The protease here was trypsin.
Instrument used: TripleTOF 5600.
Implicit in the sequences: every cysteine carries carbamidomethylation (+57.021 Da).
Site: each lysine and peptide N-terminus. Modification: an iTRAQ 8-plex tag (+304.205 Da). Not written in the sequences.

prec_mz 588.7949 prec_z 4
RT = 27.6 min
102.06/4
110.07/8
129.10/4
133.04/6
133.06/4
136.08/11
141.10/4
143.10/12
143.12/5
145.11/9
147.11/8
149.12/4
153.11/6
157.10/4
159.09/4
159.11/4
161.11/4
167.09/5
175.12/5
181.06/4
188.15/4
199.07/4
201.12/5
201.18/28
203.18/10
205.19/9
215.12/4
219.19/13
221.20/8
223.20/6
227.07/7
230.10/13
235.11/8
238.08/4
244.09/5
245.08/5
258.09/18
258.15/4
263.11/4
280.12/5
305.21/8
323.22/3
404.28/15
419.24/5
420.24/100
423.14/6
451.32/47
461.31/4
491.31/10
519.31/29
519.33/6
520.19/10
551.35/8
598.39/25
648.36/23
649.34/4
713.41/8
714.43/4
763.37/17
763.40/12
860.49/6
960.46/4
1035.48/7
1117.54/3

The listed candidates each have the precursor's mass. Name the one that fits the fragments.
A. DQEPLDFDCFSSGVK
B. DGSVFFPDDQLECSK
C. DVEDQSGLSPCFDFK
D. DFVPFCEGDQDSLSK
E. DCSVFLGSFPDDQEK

DVEDQSGLSPCFDFK, candidate C. The matched b and y ions number 2 for A, 2 for B, 10 for C, 2 for D and 2 for E.

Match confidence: 99%
Matched peaks: 451.32 (y1) | 598.39 (y2) | 713.41 (y3) | 860.49 (y4) | 1117.54 (y6) | 420.24 (b1) | 519.31 (b2) | 648.36 (b3) | 763.37 (b4) | 1035.48 (b7) | 960.46 (b6-H2O) | 491.31 (a2) | 201.12 (int. LS) | 230.10 (int. PC-CO) | 244.09 (int. DQ) | 258.09 (int. PC) | 520.19 (int. PCFD) | 102.06 (Imm-E) | 133.04 (Imm-C(cam)) | 305.21 (cleaved tag)